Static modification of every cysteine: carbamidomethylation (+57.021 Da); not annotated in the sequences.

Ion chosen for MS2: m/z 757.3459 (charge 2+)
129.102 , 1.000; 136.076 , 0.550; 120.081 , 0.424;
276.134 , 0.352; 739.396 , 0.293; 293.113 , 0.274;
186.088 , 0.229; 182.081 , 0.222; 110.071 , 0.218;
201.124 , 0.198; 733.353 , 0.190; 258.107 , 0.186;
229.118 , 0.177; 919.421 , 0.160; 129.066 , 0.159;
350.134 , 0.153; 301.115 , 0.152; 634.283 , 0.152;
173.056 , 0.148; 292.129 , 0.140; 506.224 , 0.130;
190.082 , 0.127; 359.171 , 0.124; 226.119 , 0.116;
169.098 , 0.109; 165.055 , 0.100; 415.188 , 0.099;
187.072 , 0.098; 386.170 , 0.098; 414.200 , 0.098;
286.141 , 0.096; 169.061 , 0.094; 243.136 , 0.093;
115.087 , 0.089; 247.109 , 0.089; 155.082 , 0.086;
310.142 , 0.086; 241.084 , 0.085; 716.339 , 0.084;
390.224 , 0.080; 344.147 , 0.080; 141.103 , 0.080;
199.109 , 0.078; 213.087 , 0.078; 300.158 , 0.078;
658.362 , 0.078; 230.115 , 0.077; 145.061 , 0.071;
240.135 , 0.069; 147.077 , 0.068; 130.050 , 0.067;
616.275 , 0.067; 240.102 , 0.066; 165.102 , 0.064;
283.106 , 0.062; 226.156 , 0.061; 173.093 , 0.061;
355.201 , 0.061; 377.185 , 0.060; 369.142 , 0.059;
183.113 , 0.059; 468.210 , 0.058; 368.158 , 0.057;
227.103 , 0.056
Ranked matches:
* FTQEQVADIDGQY | very strong
Chemical formula: C66H96N16O25 | Theoretical neutral mass: 1512.6733 Da | Intensity explained: 39% | Protein match: Catenin beta-1 (CTNNB1, P35222) | Residues: 74-86 | Neutral mass: 1512.677 Da
Fragment assignments: Imm-Y at 136.08, Imm-F at 120.08, y2-NH3 at 293.11, y1 at 182.08, b6 at 733.35, b8 at 919.42, y3-NH3 at 350.13, internal-DGQ at 301.12, b5 at 634.28, y2-H2O at 292.13, b4 at 506.22, b3-H2O at 359.17, internal-QEQ at 386.17, internal-QVAD at 414.20, internal-VAD at 286.14, y2 at 310.14, b6-NH3 at 716.34, internal-DID at 344.15, internal-ADI at 300.16, b5-H2O at 616.28, b3 at 377.19, internal-QEQ-H2O at 368.16

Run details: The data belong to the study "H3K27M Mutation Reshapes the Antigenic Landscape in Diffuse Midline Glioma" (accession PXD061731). Organism(s): Homo sapiens. Recorded for this sample: strain: BT245; material: cells; genotype: H3K27M knockout (mutant H3F3A allele disrupted); health: diffuse midline glioma, H3K27-altered; treatment: untreated; medium: tumour stem medium; extract: HLA class I immunoprecipitation (W6/32). There was no protease digestion in this experiment. Mass spectrometer Orbitrap Exploris 480, fragmentation HCD.